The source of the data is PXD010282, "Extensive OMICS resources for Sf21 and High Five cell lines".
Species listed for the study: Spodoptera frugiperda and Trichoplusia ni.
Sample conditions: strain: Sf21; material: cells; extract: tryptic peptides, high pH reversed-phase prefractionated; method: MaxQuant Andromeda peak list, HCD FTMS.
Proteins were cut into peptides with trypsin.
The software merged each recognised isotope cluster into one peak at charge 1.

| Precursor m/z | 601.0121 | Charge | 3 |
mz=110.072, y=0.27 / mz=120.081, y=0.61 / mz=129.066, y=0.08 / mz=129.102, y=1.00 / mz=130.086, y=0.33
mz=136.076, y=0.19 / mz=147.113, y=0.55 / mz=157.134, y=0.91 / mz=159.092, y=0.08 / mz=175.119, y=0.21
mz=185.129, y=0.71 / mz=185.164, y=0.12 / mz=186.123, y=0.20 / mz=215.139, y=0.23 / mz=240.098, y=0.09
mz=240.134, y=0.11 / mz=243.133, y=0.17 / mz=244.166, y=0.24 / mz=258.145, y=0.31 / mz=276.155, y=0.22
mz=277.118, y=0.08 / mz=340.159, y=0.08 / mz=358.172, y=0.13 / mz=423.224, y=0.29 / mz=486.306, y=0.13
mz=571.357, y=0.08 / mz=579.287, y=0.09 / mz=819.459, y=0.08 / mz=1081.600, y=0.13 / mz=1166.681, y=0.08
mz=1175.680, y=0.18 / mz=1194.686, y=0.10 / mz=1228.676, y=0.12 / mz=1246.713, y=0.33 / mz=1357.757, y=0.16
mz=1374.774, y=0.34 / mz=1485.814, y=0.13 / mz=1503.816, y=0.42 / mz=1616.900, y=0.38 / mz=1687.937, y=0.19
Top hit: LALEQATVRPVTVFEK
Match confidence: 0.99
Chemical formula: C82H137N21O24 | Calculated monoisotopic mass: 1800.0145 Da | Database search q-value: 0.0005 | Measured neutral mass: 1800.014 Da
What each peak is: 147.113 -> y1; 276.155 -> y2; 423.224 -> y3; 819.459 -> y7; 1175.680 -> y10; 1246.713 -> y11; 1374.774 -> y12; 1503.816 -> y13; 1616.900 -> y14; 1687.937 -> y15; 185.129 -> b2; 129.102 -> y1-H2O; 130.086 -> y1-NH3; 258.145 -> y2-H2O; 1357.757 -> y12-NH3; 1485.814 -> y13-H2O; 157.134 -> a2; 215.139 -> int. LE-CO; 243.133 -> int. LE; 277.118 -> int. FE; 120.081 -> immonium F